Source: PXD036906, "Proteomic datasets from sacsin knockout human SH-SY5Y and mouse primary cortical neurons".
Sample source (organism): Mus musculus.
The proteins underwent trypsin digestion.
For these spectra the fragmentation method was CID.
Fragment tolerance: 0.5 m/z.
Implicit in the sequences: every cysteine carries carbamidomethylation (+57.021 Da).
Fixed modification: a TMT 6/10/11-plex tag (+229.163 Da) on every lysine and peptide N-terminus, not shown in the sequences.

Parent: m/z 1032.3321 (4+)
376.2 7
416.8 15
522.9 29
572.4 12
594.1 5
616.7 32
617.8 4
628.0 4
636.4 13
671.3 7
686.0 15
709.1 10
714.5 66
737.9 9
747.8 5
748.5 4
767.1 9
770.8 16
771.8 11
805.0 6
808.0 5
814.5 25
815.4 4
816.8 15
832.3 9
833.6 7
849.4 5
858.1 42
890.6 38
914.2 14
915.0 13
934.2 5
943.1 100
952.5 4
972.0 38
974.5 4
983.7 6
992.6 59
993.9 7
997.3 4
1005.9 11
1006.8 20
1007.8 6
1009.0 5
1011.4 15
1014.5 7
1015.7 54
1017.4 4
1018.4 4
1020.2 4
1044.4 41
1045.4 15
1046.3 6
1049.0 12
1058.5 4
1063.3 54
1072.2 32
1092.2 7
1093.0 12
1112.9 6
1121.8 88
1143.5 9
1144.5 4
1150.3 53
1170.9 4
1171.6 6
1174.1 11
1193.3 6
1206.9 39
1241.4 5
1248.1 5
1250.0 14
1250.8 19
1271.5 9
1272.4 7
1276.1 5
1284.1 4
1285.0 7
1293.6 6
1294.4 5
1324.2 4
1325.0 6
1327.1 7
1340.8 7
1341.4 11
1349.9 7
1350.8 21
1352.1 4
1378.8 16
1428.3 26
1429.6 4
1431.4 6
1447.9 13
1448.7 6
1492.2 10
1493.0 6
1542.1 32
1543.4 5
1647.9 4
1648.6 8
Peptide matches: {"ASLDRPFTDLESAFYSIVGLSSLGVQVPDVKK": 0.99}
Modified residues: only the fixed ones; Elemental formula: C180[13C]12H308N41[15N]3O55; Monoisotopic mass: 4125.2970 Da; Matched intensity: 34%; Protein's organism: Mus musculus
Interpreted peaks: 1093.0 y17++ | 1248.1 y19++ | 1327.1 y21++ | 1447.9 y23++ | 616.7 b4 | 890.6 b14++ | 1015.7 b16++ | 1072.2 b17++ | 1121.8 b18++ | 1150.3 b19++ | 1206.9 b20++ | 1542.1 b27++ | 1006.8 b16-H2O++ | 1063.3 b17-H2O++ | 1341.4 b23-H2O++ | 1428.3 y9 or b25++ | 617.8 b4 isotope